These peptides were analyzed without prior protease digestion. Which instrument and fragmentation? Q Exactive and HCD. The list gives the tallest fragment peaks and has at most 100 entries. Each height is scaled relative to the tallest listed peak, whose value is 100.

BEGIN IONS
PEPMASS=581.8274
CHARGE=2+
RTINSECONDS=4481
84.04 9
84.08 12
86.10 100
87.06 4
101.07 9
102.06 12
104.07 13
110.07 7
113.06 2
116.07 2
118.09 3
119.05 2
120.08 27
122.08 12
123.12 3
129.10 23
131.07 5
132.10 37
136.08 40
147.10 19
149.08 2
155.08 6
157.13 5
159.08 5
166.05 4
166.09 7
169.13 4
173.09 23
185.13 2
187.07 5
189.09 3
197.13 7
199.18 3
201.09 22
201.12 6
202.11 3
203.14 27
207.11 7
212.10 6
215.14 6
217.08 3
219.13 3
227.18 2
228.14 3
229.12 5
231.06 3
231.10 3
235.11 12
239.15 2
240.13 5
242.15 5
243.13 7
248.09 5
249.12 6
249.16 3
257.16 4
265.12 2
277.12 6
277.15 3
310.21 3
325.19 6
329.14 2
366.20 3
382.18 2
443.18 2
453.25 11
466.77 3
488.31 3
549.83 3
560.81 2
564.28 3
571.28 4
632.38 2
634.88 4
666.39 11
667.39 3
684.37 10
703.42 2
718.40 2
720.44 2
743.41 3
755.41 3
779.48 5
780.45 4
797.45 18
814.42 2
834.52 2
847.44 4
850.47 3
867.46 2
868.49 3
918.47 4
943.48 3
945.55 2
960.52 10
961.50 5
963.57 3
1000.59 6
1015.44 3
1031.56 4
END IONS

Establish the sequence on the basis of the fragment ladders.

Precursor at m/z 581.8274 and 2+, hence neutral mass 1161.640 Da.

Take water plus a proton (19.018) as the start and read the y series from the C-terminus:
y1 132.10: +113.08 = L/I
y2 203.14: +71.04 = A
y3 366.20: +163.06 = Y
y? 834.52: +468.32 = an unresolved gap
How far from the last y ion to MH+? 328.13 = an unresolved gap

b ladder, starting at 1.007 for a proton, read from the N-terminus:
b2 201.09: +200.08 = a gap (could be A + E, in either order)
b3 329.14: +128.05 = Q
b4 443.18: +114.04 = N
b5 571.28: +128.10 = K
b6 684.37: +113.09 = L/I
b7 797.45: +113.08 = L/I
b8 960.52: +163.07 = Y
b9 1031.56: +71.04 = A
Taking water and the last b ion from MH+ leaves 113.08 = L/I

So far the sequence reads <gap 200.08>QNKLLYAL, with masses in place of the unread parts. L stands for leucine or isoleucine, which have the same mass.

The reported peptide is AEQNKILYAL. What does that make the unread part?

200.08 = AE (calculated 200.080)
The peptide's calculated mass is 1161.639 Da.

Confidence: confident
Annotated peaks: [(84.04, "immonium E-H2O"), (84.08, "immonium K-NH3"), (86.10, "immonium L/I"), (87.06, "immonium N"), (101.07, "immonium Q"), (102.06, "immonium E"), (132.10, "y1"), (136.08, "immonium Y"), (173.09, "a2"), (185.13, "y2-H2O"), (199.18, "int. IL-CO"), (201.09, "b2"), (203.14, "y2"), (207.11, "int. YA-CO"), (227.18, "int. IL"), (235.11, "int. YA"), (249.16, "int. LY-CO"), (277.15, "int. LY"), (329.14, "b3"), (366.20, "y3"), (443.18, "b4"), (571.28, "b5"), (684.37, "b6"), (797.45, "b7"), (834.52, "y7"), (943.48, "b8-NH3"), (945.55, "y8-NH3"), (960.52, "b8"), (1031.56, "b9")]